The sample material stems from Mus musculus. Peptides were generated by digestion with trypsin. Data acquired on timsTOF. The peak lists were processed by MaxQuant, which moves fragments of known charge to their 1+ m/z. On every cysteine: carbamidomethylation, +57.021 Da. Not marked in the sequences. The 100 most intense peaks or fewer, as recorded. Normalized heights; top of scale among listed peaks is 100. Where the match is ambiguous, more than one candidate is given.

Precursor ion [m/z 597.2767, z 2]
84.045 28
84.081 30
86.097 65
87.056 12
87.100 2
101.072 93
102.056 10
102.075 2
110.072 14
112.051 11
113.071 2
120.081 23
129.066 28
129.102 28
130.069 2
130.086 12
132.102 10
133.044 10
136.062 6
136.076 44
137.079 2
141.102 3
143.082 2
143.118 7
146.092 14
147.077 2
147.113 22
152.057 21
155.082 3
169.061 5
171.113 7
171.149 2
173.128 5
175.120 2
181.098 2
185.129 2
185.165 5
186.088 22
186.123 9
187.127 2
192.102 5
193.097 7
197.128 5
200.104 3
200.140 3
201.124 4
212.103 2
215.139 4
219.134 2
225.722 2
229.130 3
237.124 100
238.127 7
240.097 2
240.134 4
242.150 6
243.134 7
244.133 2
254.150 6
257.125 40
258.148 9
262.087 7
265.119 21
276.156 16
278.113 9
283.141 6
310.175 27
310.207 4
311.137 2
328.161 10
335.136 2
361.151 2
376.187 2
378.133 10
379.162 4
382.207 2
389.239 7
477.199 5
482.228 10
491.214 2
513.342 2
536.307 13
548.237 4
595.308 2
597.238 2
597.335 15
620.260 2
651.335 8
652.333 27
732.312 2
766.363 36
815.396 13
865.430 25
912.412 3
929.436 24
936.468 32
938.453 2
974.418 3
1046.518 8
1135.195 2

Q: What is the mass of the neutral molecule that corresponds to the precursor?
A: 1192.539 Da; that is (m/z − 1.00728) times 2.

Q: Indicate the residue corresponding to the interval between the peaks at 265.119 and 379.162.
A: The spacing comes out at 114.043. That corresponds to asparagine (N), residue mass 114.043.

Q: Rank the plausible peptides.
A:
* TYNYGIGDYK [99%]

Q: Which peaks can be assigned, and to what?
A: 147.113 y1 +K, 310.175 y2 +Y, 482.228 y4 +GD, 595.308 y5 +I, 652.333 y6 +G, 815.396 y7 +Y, 929.436 y8 +N, 265.119 b2 +TY, 379.162 b3 +N, 129.102 y1-H2O, 130.086 y1-NH3, 912.412 y8-NH3, 361.151 b3-H2O, 237.124 a2, 335.136 NYG internal, 84.081 immonium K-NH3, 86.097 immonium L/I, 87.056 immonium N, 136.076 immonium Y, 87.100 immonium L/I isotope, 137.079 immonium Y isotope, 238.127 a2 isotope

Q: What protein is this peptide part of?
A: Glyoxalase domain-containing protein 4 (Glod4, Q9CPV4), residues 72 to 81.